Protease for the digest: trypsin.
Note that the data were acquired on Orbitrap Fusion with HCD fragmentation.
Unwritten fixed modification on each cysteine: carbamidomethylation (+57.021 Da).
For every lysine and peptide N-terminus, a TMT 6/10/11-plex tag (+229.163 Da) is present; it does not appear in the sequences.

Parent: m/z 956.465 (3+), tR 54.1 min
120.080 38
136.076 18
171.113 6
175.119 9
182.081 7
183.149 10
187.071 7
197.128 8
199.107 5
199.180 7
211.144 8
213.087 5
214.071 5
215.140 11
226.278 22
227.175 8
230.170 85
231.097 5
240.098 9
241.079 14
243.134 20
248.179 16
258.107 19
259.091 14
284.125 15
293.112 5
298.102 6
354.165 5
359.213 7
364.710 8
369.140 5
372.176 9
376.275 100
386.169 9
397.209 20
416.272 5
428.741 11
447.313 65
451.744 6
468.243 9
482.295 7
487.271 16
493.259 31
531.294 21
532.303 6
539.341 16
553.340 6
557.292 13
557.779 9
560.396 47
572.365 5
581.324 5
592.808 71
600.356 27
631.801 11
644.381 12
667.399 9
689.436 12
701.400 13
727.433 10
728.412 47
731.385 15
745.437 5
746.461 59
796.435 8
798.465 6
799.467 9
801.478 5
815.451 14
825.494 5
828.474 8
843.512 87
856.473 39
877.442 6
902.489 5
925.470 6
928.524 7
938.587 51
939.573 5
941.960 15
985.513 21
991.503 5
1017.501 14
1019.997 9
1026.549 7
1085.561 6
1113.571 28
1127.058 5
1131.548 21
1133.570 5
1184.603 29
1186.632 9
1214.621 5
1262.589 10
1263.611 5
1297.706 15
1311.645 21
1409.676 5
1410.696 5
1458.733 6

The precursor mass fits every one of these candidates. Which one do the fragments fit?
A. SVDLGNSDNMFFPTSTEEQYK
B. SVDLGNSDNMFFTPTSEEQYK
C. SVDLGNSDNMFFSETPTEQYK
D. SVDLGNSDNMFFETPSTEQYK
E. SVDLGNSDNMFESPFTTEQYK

SVDLGNSDNMFFPTSTEEQYK, candidate A. Tally of matched b and y ions: 21 for A, 19 for B, 16 for C, 16 for D and 15 for E.

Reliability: 0.99
Marked peaks:
| m/z | ion |
|---|---|
| 120.08 | immonium F |
| 136.08 | immonium Y |
| 230.17 | cleaved tag |
| 376.28 | y1 |
| 416.27 | b2 |
| 531.29 | b3 |
| 539.34 | y2 |
| 557.29 | y7^2 |
| 644.38 | b4 |
| 667.40 | y3 |
| 701.40 | b5 |
| 796.44 | y4 |
| 815.45 | b6 |
| 902.49 | b7 |
| 925.47 | y5 |
| 1017.50 | b8 |
| 1026.55 | y6 |
| 1113.57 | y7 |
| 1131.55 | b9 |
| 1214.62 | y8 |
| 1262.59 | b10 |
| 1311.65 | y9 |
| 1409.68 | b11 |
| 1458.73 | y10 |